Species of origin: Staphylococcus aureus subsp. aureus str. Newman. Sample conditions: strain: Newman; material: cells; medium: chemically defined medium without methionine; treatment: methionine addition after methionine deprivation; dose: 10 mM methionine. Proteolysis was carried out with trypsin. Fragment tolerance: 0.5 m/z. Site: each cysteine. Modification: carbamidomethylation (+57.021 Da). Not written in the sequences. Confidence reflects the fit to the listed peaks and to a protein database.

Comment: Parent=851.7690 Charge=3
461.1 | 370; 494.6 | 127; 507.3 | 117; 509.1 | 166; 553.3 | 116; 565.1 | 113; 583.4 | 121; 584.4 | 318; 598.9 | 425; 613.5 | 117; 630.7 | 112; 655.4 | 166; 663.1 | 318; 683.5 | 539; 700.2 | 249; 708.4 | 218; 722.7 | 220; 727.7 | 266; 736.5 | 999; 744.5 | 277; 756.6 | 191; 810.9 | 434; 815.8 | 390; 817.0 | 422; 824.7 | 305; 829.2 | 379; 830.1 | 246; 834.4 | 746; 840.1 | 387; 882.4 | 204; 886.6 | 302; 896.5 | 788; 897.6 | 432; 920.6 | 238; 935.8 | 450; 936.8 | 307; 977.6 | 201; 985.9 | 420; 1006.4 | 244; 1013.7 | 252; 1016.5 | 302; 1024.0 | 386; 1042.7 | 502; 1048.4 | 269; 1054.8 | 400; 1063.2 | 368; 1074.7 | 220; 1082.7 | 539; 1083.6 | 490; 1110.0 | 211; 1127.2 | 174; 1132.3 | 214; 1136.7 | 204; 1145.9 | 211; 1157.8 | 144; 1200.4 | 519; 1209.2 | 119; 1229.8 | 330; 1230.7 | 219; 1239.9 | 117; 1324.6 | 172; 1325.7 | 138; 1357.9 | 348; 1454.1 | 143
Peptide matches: {"YQNK[Label:13C(6)15N(2)]R[Label:13C(6)15N(4)]PDYIGAFWNVVNWEK[Label:13C(6)15N(2)]": "very high, 99%"}
Calculated mass: 2552.2811 Da
Mass error: +1.6 ppm
Cleavages seen: 13 of 19
Source protein: Superoxide dismutase [Mn/Fe] 1 (sodA, P0A0J1)
Position in protein: 171-190
Order not fixed by the main ion series: Y1-N3, P6-D7, Y8-I9, G10-A11, W18-E19
Fragment assignments:
- 896.5: y7
- 683.5: y5
- 1082.7: y8
- 1200.4: b19^2
- 1042.7: b17^2
- 897.6: y7 isotope
- 598.9: b9^2
- 985.9: b16^2
- 461.1: b7^2
- 1357.9: y11
- 1229.8: y9
- 663.1: b11^2
- 584.4: y4
- 886.6: b14^2
- 1006.4: y16^2
- 920.6: b7
- 1074.7: y17^2
- 1230.7: y9 isotope
- 708.4: b5
- 1324.6: b11
- 1325.7: b11 isotope